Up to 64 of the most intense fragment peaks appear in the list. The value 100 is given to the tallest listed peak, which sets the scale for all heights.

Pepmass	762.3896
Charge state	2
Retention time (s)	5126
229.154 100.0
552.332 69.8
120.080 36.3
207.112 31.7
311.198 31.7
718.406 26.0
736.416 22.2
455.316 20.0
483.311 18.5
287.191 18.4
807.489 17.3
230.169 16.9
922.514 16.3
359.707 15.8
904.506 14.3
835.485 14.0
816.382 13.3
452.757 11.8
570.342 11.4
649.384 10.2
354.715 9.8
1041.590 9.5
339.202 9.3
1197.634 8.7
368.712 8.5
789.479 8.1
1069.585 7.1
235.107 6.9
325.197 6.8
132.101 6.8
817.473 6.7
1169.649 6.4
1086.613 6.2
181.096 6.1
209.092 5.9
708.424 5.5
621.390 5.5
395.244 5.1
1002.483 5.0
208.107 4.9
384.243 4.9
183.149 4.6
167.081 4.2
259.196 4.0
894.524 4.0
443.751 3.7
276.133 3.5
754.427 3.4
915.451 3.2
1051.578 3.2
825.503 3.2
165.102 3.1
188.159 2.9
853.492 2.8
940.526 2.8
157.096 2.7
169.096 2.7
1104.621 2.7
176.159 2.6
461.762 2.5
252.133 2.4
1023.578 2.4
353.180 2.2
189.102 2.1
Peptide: (tmt)-GPVS(ph)PSVSFQPL
Assignment confidence: fairly high
Other contenders: none in contention
Monoisotopic mass: 1522.7636 Da; Matched intensity: 61%; Bonds covered: 5 of 11; From protein: Mitochondrial antiviral-signaling protein (MAVS, Q7Z434); Location: 219-230; Species: Homo sapiens
Peak labels:
mz,ion
132.101,y1
229.154,y2
287.191,b1
384.243,b2
483.311,b3
339.202,y3-H2O
552.332,b4-H3PO4
649.384,b5-H3PO4
736.416,b6-H3PO4
816.382,b6-H2O
835.485,b7-H3PO4
915.451,b7-H2O
922.514,b8-H3PO4
1002.483,b8-H2O
1069.585,b9-H3PO4
1197.634,b10-H3PO4
259.196,a1
455.316,a3
207.112,int. SF-CO
235.107,int. SF
276.133,int. FQ
120.080,immonium F
230.169,intact tag

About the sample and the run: The sample comes from Homo sapiens. Sample details: material: biliary tract cancer cells; strain: KKU-213; time: 30 min; extract: Fe(III)-IMAC phosphopeptide enrichment. Proteins were cut into peptides with trypsin. MS/MS acquired on Q Exactive.